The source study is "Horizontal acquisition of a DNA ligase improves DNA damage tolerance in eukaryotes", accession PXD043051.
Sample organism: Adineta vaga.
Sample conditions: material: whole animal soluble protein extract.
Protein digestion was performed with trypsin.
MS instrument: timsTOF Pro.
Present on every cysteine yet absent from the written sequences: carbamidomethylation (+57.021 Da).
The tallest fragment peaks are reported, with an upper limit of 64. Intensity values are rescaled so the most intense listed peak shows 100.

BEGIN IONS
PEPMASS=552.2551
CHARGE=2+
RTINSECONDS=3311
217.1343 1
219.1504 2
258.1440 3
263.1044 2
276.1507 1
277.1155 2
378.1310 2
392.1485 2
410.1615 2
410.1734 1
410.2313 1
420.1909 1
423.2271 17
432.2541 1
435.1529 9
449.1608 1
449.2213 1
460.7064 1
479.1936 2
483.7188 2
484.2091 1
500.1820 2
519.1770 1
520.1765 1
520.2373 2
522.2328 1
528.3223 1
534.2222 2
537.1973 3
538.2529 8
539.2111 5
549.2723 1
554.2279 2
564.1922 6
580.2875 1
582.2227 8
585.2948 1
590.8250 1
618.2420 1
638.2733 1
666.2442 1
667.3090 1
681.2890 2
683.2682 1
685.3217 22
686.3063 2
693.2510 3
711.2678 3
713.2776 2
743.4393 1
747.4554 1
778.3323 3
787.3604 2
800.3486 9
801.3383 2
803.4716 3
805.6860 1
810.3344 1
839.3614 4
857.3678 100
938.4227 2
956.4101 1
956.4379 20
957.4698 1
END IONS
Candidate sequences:
1) FVGDFDFEK (confidence 99%)
Calculated monoisotopic mass: 1102.4971 Da
Error: -1.3 ppm
Intensity explained: 72%
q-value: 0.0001
Stretches of unproven order: F7-K9
Identified fragments: y7 = 857.3678 | y5 = 685.3217 | y8 = 956.4379 | y3 = 423.2271 | y6 = 800.3486 | GDFD internal = 435.1529 | y4 = 538.2529 | FDFE internal = 539.2111 | y7-H2O = 839.3614 | y2-H2O = 258.1440 | DF internal = 263.1044 | DFD internal = 378.1310 | b6 = 681.2890 | a2 = 219.1504 | y4-H2O = 520.2373 | DFE internal = 392.1485 | y8-H2O = 938.4227 | y5-H2O = 667.3090 | FDF internal = 410.1734